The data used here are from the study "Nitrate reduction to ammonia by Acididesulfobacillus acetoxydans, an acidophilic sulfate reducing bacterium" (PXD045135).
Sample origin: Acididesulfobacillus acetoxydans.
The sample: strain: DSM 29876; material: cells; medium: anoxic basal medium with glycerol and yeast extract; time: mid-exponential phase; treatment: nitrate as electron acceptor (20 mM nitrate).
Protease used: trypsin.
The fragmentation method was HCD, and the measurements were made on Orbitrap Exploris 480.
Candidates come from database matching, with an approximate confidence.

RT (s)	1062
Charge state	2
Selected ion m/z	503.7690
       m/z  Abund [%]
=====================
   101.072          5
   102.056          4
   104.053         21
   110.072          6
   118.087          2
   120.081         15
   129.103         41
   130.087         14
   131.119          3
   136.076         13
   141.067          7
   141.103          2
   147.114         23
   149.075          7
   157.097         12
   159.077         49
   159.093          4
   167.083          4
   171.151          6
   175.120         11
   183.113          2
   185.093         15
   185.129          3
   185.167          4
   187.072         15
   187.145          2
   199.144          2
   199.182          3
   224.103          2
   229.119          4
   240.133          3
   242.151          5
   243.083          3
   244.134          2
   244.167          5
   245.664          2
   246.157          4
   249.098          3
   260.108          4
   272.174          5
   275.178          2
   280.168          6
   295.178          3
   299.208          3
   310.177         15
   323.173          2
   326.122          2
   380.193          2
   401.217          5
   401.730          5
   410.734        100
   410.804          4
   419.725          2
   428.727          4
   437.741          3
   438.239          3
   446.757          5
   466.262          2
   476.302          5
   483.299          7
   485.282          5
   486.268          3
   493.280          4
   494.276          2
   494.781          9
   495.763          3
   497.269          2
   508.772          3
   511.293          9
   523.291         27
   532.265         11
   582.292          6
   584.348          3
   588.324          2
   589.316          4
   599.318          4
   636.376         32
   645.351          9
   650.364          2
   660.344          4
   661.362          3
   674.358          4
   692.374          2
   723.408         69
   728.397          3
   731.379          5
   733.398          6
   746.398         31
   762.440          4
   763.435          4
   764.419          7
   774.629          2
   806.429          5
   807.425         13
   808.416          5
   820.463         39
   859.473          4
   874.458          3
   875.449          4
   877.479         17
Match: DAPSLGGVYK (99%)
Modified residues: none | Mass error: +10.3 ppm | Share of listed intensity explained: 55% | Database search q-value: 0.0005 | Observed mass: 1005.523 Da | Order taken from the database: D1-A2, G6-V8
Annotated peaks: {"y1-H2O+": 129.10, "y1-NH3+": 130.09, "Y immonium": 136.08, "y1+": 147.11, "internal GV": 157.10, "a2+": 159.08, "internal PS-H2O": 167.08, "internal PS": 185.09, "b2+": 187.07, "y2+": 310.18, "y8-H2O++": 401.73, "y8++": 410.73, "y9-NH3++": 437.74, "y9-NH3++ iso1": 438.24, "internal PSLGGV": 511.29, "y5+": 523.29, "y6+": 636.38, "y7+": 723.41, "y8+": 820.46}